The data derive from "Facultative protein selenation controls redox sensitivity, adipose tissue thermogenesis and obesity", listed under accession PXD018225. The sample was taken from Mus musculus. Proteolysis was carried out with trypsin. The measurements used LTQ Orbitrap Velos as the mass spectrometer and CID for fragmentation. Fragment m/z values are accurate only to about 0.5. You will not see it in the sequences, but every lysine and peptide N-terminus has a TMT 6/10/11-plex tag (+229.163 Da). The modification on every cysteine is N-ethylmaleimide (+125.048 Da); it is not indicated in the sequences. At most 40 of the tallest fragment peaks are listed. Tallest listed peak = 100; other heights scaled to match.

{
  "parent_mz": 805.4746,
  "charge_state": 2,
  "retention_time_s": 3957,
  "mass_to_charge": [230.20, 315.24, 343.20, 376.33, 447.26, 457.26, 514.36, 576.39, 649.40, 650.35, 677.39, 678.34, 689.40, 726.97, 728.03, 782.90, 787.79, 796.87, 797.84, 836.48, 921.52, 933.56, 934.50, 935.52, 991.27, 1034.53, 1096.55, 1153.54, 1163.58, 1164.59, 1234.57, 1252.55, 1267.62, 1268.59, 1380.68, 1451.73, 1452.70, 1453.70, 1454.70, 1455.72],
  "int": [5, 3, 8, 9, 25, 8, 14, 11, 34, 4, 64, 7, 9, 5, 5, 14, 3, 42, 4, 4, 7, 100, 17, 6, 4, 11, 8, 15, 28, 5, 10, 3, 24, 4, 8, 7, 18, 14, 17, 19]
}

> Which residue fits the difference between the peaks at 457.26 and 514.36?
The residue matching the gap of 57.10 is glycine (G), residue mass 57.02.

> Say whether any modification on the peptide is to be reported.
No modification to report.

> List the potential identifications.
LNGYPFLEAK
How sure: very high

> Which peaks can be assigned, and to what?
376.33  y1
447.26  y2
576.39  y3
689.40  y4
836.48  y5
933.56  y6
1096.55  y7
1153.54  y8
1267.62  y9
343.20  b1
457.26  b2
514.36  b3
677.39  b4
921.52  b6
1034.53  b7
1163.58  b8
1234.57  b9
315.24  a1
649.40  a4
796.87  precursor-H2O^2
678.34  b4 M+1
934.50  y6 M+1
1164.59  b8 M+1
1268.59  y9 M+1

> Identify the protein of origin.
H(+)/Cl(-) exchange transporter 5 (Clcn5, Q9WVD4), residues 634 to 643.